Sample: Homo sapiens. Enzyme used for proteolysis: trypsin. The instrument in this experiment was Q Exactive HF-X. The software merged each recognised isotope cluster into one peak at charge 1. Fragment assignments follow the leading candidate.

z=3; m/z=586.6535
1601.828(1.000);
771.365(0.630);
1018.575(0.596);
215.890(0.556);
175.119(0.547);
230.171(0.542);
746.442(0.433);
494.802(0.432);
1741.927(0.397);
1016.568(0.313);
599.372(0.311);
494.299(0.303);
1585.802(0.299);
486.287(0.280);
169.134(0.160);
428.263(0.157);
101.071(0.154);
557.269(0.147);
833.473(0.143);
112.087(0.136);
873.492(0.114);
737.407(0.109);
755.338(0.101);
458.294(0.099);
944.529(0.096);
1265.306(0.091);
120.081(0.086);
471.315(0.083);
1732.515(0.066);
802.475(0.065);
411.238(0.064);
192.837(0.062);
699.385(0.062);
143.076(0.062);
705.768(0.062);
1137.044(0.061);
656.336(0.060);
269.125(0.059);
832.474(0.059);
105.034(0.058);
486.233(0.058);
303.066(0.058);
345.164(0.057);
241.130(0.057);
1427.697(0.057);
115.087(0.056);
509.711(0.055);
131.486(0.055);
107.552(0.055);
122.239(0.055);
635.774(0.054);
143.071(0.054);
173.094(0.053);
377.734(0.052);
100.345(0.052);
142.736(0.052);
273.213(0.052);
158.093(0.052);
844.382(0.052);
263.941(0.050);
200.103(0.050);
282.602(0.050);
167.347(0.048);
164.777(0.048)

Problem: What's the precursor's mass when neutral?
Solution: A neutral mass of 1756.939 Da follows from (m/z − 1.00728) × 3.

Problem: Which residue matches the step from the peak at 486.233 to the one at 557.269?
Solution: Peak-to-peak difference 71.036; matches alanine (A), residue mass 71.037.

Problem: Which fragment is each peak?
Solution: 175.119 = y1 +R; 494.299 = y6 2+; 486.233 = b4; 557.269 = b5 +A; 656.336 = b6 +V; 771.365 = b7 +D; 158.093 = y1-NH3; 269.125 = b2-NH3; 101.071 = immonium Q; 112.087 = immonium R-NH3; 230.171 = whole tag

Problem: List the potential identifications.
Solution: REEAAVDAQQQK[+229.1629]R
Confidence: confident

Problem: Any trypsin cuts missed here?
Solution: 2; cleavage was missed after R1 and K12.

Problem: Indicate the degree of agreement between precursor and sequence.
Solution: The computed m/z is 586.6534; the error is therefore +0.2 ppm.

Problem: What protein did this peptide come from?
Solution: Plectin (PLEC, Q15149), residues 1541 to 1553.